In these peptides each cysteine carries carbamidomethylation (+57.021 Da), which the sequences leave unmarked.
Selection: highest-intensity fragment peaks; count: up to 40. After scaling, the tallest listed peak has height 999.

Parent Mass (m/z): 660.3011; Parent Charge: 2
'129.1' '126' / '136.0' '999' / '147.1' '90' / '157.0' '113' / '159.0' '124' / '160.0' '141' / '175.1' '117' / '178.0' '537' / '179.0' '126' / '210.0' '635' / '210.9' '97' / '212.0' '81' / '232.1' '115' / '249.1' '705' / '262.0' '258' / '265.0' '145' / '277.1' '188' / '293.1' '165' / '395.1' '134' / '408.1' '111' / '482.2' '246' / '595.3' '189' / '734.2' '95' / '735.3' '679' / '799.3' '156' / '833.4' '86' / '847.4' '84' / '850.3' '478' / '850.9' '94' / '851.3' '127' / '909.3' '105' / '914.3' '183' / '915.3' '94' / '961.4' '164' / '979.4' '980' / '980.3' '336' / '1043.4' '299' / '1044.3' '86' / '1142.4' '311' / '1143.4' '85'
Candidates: {"IYEDGM[Oxidation]LSYGR": "99%"}
Molecular formula: C57H86N14O20S | Error: +1.0 ppm | Backbone bonds with an ion: 8 of 10 | Precursor neutral mass: 1318.588 Da | Order not shown by the fragments: I1-Y2, G5-M6
Interpreted peaks:
| m/z | ion |
|---|---|
| 136.0 | imm Y |
| 157.0 | y1-H2O |
| 175.1 | y1 |
| 232.1 | y2 |
| 249.1 | a2 |
| 277.1 | b2 |
| 395.1 | y3 |
| 482.2 | y4 |
| 595.3 | y5 |
| 799.3 | y7 |
| 914.3 | y8 |
| 915.3 | y8 M+1 |
| 1043.4 | y9 |
| 1044.3 | y9 M+1 |

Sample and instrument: The digestion used trypsin. Note that fragmentation was by HCD. Fragments were measured at unit resolution, so match them within 0.5 m/z.